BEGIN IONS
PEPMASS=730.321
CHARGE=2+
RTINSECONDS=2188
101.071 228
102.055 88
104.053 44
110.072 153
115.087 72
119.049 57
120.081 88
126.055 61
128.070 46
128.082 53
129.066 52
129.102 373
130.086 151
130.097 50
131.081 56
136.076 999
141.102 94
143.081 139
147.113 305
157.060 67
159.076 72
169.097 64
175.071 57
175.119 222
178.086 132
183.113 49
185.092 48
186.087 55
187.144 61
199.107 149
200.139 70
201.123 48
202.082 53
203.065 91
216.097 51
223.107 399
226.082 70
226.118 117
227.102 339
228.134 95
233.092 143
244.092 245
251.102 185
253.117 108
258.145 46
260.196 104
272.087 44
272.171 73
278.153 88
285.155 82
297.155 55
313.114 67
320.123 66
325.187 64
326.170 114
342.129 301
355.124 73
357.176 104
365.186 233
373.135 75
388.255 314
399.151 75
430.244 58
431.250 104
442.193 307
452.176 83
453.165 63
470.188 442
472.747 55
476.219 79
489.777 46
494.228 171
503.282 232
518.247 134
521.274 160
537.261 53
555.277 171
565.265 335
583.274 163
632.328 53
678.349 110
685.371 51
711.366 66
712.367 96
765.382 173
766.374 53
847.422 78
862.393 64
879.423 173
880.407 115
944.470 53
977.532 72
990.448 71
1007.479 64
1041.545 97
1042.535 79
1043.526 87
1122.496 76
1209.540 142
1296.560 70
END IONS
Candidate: YSSDQNSLAESMK, 0.99
Cleavages seen: 11 of 12
Protein: GH15728p (Dmel\CG13917, Q9W0D3)
Taxon: Drosophila melanogaster
Observed mass: 1458.627 Da
Order taken from the database: S3-D4
Identified fragments:
imm(Q): 101.071
imm(E): 102.055
imm(M): 104.053
y1-H2O: 129.102
y1-NH3: 130.086
imm(Y): 136.076
y1: 147.113
a2: 223.107
b2-H2O: 233.092
b2: 251.102
y2: 278.153
b3-H2O: 320.123
y3: 365.186
b4: 453.165
y4-H2O: 476.219
y4: 494.228
y5: 565.265
y6: 678.349
y7: 765.382
y8-NH3: 862.393
y8: 879.423
y9-NH3: 990.448
y9: 1007.479
y11: 1209.540
y12: 1296.560

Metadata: This one is from Drosophila melanogaster. Proteins were digested with trypsin. Instrument: Q Exactive, HCD.